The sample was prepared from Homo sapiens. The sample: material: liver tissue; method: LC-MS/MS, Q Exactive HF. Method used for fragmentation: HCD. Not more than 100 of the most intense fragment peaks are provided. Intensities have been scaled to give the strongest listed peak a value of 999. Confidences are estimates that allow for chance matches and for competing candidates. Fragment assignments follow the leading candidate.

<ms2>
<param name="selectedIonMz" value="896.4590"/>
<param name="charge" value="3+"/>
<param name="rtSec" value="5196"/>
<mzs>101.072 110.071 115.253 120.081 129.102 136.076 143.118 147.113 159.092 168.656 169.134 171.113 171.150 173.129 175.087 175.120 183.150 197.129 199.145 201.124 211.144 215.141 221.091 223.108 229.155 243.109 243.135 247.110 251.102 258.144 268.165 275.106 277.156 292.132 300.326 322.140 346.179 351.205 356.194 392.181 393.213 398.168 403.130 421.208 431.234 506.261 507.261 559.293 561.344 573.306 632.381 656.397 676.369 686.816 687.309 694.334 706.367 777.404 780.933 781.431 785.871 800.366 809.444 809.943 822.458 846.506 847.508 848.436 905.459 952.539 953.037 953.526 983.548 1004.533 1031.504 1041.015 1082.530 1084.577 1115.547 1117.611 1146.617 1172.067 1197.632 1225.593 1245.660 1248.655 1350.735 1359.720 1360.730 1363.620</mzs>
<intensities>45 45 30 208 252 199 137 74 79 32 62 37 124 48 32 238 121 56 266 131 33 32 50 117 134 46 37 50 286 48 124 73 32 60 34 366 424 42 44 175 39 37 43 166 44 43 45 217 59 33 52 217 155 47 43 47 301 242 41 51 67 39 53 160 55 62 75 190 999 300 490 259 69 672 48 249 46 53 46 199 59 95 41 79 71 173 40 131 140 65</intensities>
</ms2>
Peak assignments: immonium Q (101.072), immonium F (120.081), a(2) (171.150), y(1) (175.120), b(2) (199.145), b(3) (346.179), int. LNQ (356.194), int. PDAN (398.168), y(4) (431.234), y(6) (559.293), y(7) (706.367), y(8) (777.404), b(14)++ (785.871), y(9) (848.436), y(10) (905.459), y(11) (1004.533), y(12) (1117.611), y(13) (1245.660), y(14) (1359.720), y(14) 13C (1360.730)
Hits:
#1 VVM[Oxidation]PDANKENTLNQLVGAAFGAAGQR [secure]
Formula: C114H187N35O38S
Precursor error: +2.0 ppm
Backbone bonds with an ion: 13 of 25
Protein match: Methylmalonate-semialdehyde/malonate-semialdehyde dehydrogenase [acylating], mitochondrial (ALDH6A1, Q02252)
Neutral mass: 2686.355 Da